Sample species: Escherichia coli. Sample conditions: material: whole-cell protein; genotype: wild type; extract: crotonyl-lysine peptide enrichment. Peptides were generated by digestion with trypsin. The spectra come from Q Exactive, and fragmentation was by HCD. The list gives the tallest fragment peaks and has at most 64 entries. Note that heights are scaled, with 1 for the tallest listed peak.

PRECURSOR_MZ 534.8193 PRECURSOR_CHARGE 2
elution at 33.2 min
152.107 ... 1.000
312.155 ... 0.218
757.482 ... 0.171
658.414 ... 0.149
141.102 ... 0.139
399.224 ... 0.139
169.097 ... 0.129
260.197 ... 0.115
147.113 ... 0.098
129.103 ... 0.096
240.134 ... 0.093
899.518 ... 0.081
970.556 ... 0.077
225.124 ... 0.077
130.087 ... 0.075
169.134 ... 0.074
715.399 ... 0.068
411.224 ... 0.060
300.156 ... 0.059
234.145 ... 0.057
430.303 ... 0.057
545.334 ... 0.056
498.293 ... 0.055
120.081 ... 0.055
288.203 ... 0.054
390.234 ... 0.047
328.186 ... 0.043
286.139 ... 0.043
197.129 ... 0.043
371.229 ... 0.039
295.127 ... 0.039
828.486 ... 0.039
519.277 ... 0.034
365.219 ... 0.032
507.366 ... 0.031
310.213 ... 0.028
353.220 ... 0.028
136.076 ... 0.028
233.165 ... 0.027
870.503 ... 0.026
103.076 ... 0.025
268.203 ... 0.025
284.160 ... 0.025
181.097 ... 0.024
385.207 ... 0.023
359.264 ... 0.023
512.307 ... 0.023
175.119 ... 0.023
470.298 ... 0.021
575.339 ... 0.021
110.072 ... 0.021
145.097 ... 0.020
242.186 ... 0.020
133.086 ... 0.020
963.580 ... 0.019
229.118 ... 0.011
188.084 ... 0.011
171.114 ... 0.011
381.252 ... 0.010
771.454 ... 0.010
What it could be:
1. DK[Crotonyl]VLDAVLK, 99%
Modified residues: crotonylation on K2 | Precursor error: +1.3 ppm | Cleavages seen: 7 of 8 | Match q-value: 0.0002 | From protein: Maltodextrin phosphorylase (malP, P00490) | Residues: 701-709 | Taxon: Escherichia coli
Identified fragments: 147.113 is y1, 260.197 is y2, 359.264 is y3, 430.303 is y4, 545.334 is y5, 658.414 is y6, 757.482 is y7, 312.155 is b2, 411.224 is b3, 129.103 is y1-H2O, 130.087 is y1-NH3, 242.186 is y2-H2O, 295.127 is b2-NH3, 284.160 is a2, 286.139 is DAV internal, 300.156 is LDA internal, 328.186 is VLD internal, 399.224 is VLDA internal